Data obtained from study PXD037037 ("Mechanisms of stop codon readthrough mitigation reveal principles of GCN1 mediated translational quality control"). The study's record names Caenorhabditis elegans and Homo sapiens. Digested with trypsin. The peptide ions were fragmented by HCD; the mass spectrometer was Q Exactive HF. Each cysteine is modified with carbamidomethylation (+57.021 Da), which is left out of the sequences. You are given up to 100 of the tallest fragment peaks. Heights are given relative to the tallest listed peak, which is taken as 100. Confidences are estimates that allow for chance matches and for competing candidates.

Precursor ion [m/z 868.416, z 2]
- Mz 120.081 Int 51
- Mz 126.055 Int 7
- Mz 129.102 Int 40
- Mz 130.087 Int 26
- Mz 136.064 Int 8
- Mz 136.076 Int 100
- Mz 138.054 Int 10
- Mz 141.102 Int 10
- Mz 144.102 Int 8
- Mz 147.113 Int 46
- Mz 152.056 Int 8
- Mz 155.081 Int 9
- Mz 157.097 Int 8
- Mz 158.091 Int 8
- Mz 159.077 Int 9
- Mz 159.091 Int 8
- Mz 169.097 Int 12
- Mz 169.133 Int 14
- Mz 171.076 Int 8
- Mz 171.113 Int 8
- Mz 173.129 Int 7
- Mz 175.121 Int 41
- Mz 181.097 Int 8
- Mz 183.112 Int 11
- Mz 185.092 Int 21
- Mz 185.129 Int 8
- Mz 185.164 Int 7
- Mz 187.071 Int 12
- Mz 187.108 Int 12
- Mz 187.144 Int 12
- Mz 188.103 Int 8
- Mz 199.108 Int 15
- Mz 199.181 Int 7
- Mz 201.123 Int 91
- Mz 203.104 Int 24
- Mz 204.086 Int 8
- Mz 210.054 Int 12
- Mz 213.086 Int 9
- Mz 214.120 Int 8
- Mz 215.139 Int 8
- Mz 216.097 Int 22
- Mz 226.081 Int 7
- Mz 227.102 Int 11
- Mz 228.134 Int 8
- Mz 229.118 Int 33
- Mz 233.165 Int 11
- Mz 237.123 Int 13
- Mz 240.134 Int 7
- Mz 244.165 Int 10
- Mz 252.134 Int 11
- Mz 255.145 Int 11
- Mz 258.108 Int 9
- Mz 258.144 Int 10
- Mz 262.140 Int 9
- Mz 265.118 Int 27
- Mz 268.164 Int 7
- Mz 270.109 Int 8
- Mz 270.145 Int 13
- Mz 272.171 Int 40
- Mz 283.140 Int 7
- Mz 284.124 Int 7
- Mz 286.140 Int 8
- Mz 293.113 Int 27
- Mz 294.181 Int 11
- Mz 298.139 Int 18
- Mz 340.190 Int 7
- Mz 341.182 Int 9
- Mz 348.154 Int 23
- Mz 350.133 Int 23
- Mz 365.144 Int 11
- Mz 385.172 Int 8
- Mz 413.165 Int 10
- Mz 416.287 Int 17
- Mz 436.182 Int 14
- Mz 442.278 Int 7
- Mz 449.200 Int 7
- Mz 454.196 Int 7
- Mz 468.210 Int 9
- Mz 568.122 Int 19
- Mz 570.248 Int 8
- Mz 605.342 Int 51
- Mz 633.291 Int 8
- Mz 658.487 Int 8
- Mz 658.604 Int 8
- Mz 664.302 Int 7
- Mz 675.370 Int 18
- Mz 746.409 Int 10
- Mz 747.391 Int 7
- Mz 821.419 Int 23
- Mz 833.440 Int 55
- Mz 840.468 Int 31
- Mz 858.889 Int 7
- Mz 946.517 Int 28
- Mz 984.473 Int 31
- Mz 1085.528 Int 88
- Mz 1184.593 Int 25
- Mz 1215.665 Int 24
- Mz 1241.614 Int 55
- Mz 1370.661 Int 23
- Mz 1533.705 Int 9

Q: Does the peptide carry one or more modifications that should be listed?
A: None to report.

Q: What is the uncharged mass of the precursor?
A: Subtract 1.00728 from the m/z and multiply the result by 2: 1734.817 Da.

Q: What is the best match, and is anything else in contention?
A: {"TTYEGVTYTDYGIPR": 0.99}

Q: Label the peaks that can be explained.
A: 175.121 y1+; 272.171 y2+; 442.278 y4+; 605.342 y5+; 821.419 y7+; 984.473 y8+; 1085.528 y9+; 1184.593 y10+; 1241.614 y11+; 1370.661 y12+; 1533.705 y13+; 203.104 b2+; 158.091 y1-NH3+; 255.145 y2-NH3+; 185.092 b2-H2O+; 348.154 b3-H2O+; 633.291 b6-H2O+; 240.134 int(GVT-H2O); 258.144 int(GVT); 268.164 int(GIP); 286.140 int(EGV); 350.133 int(YEG); 449.200 int(YEGV); 136.076 immonium Y

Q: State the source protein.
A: F-box domain-containing protein (CELE_F25E5.5, O76651, Caenorhabditis elegans), residues 395 to 409.

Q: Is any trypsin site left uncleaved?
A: No, none.

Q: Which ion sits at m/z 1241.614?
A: The ion y11+ accounts for m/z 1241.614: the last 11 residues (GVTYTDYGIPR), charge 1+.

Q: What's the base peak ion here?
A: The peak at m/z 136.076 is immonium Y: the immonium ion of tyrosine.